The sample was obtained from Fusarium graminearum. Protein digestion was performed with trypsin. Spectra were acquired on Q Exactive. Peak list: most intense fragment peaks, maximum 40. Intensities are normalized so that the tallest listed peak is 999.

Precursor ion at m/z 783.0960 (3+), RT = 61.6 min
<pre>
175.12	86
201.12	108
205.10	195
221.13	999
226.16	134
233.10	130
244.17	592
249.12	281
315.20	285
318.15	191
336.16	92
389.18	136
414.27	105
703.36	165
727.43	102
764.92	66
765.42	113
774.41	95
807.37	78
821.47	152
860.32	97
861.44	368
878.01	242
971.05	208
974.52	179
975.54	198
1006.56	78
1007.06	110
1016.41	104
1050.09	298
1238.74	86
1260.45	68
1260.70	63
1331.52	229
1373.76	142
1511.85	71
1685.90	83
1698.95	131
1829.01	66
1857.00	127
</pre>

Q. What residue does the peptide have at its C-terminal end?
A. K, that is, lysine.

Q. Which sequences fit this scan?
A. TFSAWILRPSTILSASSDVAPK
ID confidence: high, 99%

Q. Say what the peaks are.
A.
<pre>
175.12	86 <n/a>
201.12	108 <int. LS>
205.10	195 <n/a>
221.13	999 <a2>
226.16	134 <y2-H2O>
233.10	130 <n/a>
244.17	592 <y2>
249.12	281 <b2>
315.20	285 <y3>
318.15	191 <b3-H2O>
336.16	92 <b3>
389.18	136 <b4-H2O>
414.27	105 <y4>
703.36	165 <y7>
727.43	102 <n/a>
764.92	66 <y15++>
765.42	113 <y15++ M+1>
774.41	95 <y8>
807.37	78 <n/a>
821.47	152 <y16++>
860.32	97 <n/a>
861.44	368 <y9>
878.01	242 <y17++>
971.05	208 <y18++>
974.52	179 <y10>
975.54	198 <b8>
1006.56	78 <y19++>
1007.06	110 <y19++ M+1>
1016.41	104 <n/a>
1050.09	298 <y20++>
1238.74	86 <n/a>
1260.45	68 <n/a>
1260.70	63 <n/a>
1331.52	229 <n/a>
1373.76	142 <b12>
1511.85	71 <n/a>
1685.90	83 <n/a>
1698.95	131 <n/a>
1829.01	66 <n/a>
1857.00	127 <n/a>
</pre>

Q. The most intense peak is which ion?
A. m/z 221.13 is due to a2, that is, the first 2 residues (TF), charge 1+, minus CO.

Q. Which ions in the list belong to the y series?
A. y2, y3, y4, y7, y8, y9, y10, y15, y16, y17, y18, y19 and y20.

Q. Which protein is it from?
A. NAD-dependent epimerase/dehydratase domain-containing protein (FUG_LOCUS416618, A0A2H3GBU6, Gibberella zeae), residues 164 to 185.

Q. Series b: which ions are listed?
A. b2, b3, b8 and b12.